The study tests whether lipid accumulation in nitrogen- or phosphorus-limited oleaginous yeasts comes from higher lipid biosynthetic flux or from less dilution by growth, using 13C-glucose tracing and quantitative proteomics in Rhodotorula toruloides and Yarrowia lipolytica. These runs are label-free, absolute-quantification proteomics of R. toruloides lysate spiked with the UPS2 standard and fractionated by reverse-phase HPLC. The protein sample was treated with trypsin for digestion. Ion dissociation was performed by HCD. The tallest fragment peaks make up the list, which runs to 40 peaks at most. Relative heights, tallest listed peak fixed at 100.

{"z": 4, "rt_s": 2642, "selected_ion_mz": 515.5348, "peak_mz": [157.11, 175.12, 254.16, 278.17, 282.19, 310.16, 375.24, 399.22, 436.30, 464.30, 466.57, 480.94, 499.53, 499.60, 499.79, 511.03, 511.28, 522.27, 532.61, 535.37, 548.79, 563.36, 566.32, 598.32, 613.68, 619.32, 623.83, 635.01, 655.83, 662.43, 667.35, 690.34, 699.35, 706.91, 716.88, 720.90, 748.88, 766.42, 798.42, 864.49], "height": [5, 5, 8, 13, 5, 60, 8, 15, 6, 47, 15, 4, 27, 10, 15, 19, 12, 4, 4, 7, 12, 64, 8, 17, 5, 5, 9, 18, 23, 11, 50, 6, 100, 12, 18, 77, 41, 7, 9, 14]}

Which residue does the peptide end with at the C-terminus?
Arginine, symbol R.

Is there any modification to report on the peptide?
Yes, namely oxidation on M15.

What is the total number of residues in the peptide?
18 residues.

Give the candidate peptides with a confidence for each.
* RPPIVVSDVSRPHPM[Oxidation]TVR (prob. 99%)

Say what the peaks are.
m/z 175.12: y1 +R
m/z 375.24: y3 +TV
m/z 522.27: y4 +M[Oxidation]
m/z 619.32: y5 +P
m/z 310.16: y5^2
m/z 548.79: y9^2
m/z 598.32: y10^2 +V
m/z 399.22: y10^3
m/z 655.83: y11^2 +D
m/z 699.35: y12^2 +S
m/z 466.57: y12^3
m/z 748.88: y13^2 +V
m/z 499.60: y13^3
m/z 798.42: y14^2 +V
m/z 532.61: y14^3
m/z 635.01: y17^3 +PPI
m/z 254.16: b2 +RP
m/z 464.30: b4 +PI
m/z 563.36: b5 +V
m/z 282.19: b5^2
m/z 662.43: b6 +V
m/z 864.49: b8 +SD
m/z 720.90: b13^2
m/z 480.94: b13^3
m/z 157.11: y1-18
m/z 278.17: y5-64^2
m/z 566.32: y10-64^2
m/z 623.83: y11-64^2
m/z 667.35: y12-64^2
m/z 690.34: y12-18^2
m/z 716.88: y13-64^2
m/z 766.42: y14-64^2
m/z 436.30: a4
m/z 535.37: a5
m/z 499.53: precursor-64^4
m/z 511.03: precursor-18^4
m/z 511.28: precursor-17^4
m/z 499.79: precursor-64^4 M+1

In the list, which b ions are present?
b2, b4, b5, b6, b8 and b13.

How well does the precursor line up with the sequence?
The calculated m/z is 515.5362, so the error is -2.7 ppm.

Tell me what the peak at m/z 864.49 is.
m/z 864.49 is identified as b8, representing the first 8 residues (RPPIVVSD), charge 1+.

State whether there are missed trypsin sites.
No missed sites.